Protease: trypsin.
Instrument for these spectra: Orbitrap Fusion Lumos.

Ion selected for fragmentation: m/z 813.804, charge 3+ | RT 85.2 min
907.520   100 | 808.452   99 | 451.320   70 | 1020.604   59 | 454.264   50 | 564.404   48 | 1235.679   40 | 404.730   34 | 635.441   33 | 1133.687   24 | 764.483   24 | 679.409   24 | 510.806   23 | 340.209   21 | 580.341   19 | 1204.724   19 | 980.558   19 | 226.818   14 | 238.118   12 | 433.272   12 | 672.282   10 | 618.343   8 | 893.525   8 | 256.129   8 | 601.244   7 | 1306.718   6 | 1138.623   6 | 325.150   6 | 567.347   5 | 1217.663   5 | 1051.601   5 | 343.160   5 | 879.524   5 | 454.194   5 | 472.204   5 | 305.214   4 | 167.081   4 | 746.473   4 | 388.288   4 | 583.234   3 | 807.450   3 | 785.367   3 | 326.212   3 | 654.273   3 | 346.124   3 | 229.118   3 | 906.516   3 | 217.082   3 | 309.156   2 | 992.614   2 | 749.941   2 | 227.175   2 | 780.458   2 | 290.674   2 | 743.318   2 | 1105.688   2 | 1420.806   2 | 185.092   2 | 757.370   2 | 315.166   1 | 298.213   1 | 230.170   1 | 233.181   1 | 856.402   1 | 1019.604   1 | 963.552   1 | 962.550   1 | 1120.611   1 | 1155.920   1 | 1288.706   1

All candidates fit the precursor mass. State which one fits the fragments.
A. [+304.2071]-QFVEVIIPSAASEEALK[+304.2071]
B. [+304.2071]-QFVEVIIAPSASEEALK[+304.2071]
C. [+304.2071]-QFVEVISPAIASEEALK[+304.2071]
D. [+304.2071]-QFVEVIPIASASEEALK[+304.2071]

The answer is [+304.2071]-QFVEVIIAPSASEEALK[+304.2071], option B.

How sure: 99%
Assignments: 907.520 b5, 808.452 b4, 451.320 y1, 1020.604 b6, 564.404 y2, 1235.679 y9, 635.441 y3, 1133.687 b7, 764.483 y4, 679.409 b3, 580.341 b2, 1204.724 b8, 980.558 y6, 238.118 internal-APS-H2O, 433.272 b1, 618.343 y9++, 893.525 y5, 256.129 internal-APS, 601.244 internal-PSASEE, 1306.718 y10, 1138.623 y8, 1217.663 y9-H2O, 1051.601 y7, 343.160 internal-PSAS, 879.524 a5, 472.204 internal-PSASE, 305.214 tag ion, 167.081 internal-PS-H2O, 746.473 y4-H2O, 346.124 internal-SEE, 229.118 internal-VE, 217.082 internal-SE, 992.614 a6, 227.175 internal-II, 780.458 a4, 1105.688 a7, 185.092 internal-PS, 298.213 internal-IIA, 963.552 y6-H2O 13C, 962.550 y6-H2O, 1120.611 y8-H2O, 1288.706 y10-H2O